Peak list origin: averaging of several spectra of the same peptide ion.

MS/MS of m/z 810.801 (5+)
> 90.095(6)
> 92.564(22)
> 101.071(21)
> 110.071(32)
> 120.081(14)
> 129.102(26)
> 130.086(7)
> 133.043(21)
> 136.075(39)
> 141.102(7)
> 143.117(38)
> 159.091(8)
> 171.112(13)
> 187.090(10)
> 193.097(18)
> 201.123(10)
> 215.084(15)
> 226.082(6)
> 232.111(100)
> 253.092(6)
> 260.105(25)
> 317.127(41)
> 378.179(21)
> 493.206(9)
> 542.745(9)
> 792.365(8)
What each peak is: 378.179 = y3 +C(cam)AK; 493.206 = y4 +D; 792.365 = y6 +WL; 260.105 = b2 +C(cam)V; 317.127 = b3 +G; 129.102 = y1-18; 130.086 = y1-17; 201.123 = y2-17; 133.043 = a1; 232.111 = a2; 143.117 = int. GI-28; 171.112 = int. GI; 253.092 = int. HD; 101.071 = Q immonium; 110.071 = H immonium; 120.081 = F immonium; 159.091 = W immonium
Rank 1: C(cam)VGIQNEQLVHHDIIDAIENMKRPFKGDWLDC(cam)AK
How sure: possible
Other possibilities: -

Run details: Species of origin: Escherichia coli. The peptide ions were fragmented by HCD.